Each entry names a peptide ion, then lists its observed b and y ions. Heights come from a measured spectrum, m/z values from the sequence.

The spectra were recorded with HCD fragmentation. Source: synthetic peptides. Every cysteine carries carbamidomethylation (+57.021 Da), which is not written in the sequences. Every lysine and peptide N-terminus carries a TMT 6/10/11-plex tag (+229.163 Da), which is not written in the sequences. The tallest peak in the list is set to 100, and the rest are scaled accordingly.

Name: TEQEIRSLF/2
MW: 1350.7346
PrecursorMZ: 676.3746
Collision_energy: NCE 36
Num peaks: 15
166.086 8 y1
279.170 4 y2
331.218 12 b1
460.260 21 b2
493.777 34 b6 2+
522.303 7 y4
537.293 17 b7 2+
588.319 28 b3
593.835 13 b8 2+
635.388 55 y5
717.362 100 b4
764.430 5 y6
830.446 28 b5
892.489 23 y7
1021.531 20 y8

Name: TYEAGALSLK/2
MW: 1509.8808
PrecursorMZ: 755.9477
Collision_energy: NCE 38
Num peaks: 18
331.218 62 b1
376.276 100 y1
489.360 34 y2
494.281 23 b2
576.392 48 y3
623.324 55 b3
689.476 25 y4
694.361 35 b4
751.382 35 b5
760.513 11 y5
817.534 37 y6
822.419 54 b6
888.572 28 y7
935.504 27 b7
1017.614 14 y8
1022.536 26 b8
1135.620 12 b9
1180.677 17 y9

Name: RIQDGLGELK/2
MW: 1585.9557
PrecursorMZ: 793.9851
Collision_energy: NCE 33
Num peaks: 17
376.276 31 y1
386.271 14 b1
489.360 18 y2
499.355 2 b2
549.809 4 b8 2+
618.402 3 y3
627.414 6 b3
675.424 8 y4
742.441 100 b4
799.462 2 b5
845.529 72 y6
912.546 2 b6
960.556 5 y7
1088.615 4 y8
1098.610 11 b8
1201.699 7 y9
1211.695 4 b9

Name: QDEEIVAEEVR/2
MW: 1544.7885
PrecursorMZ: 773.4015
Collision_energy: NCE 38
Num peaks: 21
175.119 65 y1
274.187 100 y2
358.229 26 b1
403.230 26 y3
472.756 3 y8 2+
473.256 50 b2
532.273 4 y4
602.298 18 b3
603.310 15 y5
702.378 11 y6
731.341 66 b4
815.462 17 y7
844.425 62 b5
943.493 31 b6
944.505 22 y8
1014.531 17 b7
1073.547 28 y9
1143.573 13 b8
1188.574 13 y10
1272.616 9 b9
1371.684 5 b10

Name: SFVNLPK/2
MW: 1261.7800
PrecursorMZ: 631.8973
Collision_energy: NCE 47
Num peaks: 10
317.202 87 b1
376.276 36 y1
464.271 72 b2
473.328 100 y2
563.339 45 b3
586.413 7 y3
677.382 65 b4
700.456 5 y4
790.466 5 b5
799.524 1 y5

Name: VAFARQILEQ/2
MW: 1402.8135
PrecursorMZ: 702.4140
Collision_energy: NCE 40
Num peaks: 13
147.076 100 y1
329.239 58 b1
387.745 45 b5 2+
400.276 45 b2
451.774 25 b6 2+
508.316 22 b7 2+
547.344 55 b3
564.858 27 b8 2+
618.381 38 b4
629.379 55 b9 2+
774.482 9 b5
1004.552 22 y8
1075.589 52 y9